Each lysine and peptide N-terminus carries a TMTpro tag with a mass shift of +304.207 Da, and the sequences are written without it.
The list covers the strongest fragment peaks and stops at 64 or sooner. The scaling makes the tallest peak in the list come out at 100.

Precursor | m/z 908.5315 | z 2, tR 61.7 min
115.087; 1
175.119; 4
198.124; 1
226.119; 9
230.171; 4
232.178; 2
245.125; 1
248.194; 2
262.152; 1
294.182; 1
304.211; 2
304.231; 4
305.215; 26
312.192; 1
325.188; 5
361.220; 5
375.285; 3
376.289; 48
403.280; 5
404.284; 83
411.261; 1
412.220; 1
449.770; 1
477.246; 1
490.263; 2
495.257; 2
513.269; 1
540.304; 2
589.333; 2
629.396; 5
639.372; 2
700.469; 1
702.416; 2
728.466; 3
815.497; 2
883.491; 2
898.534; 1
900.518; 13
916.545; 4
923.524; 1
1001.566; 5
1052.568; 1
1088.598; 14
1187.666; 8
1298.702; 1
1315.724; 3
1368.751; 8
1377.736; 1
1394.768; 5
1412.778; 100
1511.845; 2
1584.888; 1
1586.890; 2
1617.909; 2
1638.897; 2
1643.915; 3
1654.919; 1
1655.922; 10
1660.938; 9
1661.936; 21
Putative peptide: VPQVSTPTLVEVSR
Posterior probability: 99%
Modified residues: only the fixed ones
Chemical formula: C74[13C]7H139N19[15N]2O25
Precursor error: +3.2 ppm
Intensity explained: 80%
Cleavages seen: 12 of 13
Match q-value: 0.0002
Fragment annotation: 1412.778 is y13; 404.284 is b1; 376.289 is a1; 305.215 is tag ion; 1088.598 is y10; 900.518 is y8; 226.119 is int(PQ); 1187.666 is y11; 361.220 is y3; 1394.768 is y13-18; 325.188 is int(PQV); 629.396 is b3; 1001.566 is y9; 175.119 is y1; 916.545 is b6; 728.466 is b4; 1315.724 is y12; 490.263 is y4; 702.416 is y6; 540.304 is int(PTLVE); 589.333 is y5; 639.372 is int(PTLVEV); 883.491 is y8-17; 815.497 is b5; 513.269 is int(PQVST); 1298.702 is y12-17; 898.534 is b6-18; 262.152 is y2; 411.261 is int(PTLV); 312.192 is int(PTL); 245.125 is y2-17; 412.220 is int(PQVS); 294.182 is int(PTL-18); 198.124 is int(PQ-28); 700.469 is a4

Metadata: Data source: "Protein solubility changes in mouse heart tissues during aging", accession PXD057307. The sample analysed here came from Mus musculus. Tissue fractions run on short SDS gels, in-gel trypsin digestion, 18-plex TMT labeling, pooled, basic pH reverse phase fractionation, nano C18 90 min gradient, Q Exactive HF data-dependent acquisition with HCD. Conditions of this sample: material: heart tissue; fraction: 40. Digestion: trypsin. Which instrument and fragmentation? Q Exactive HF and HCD.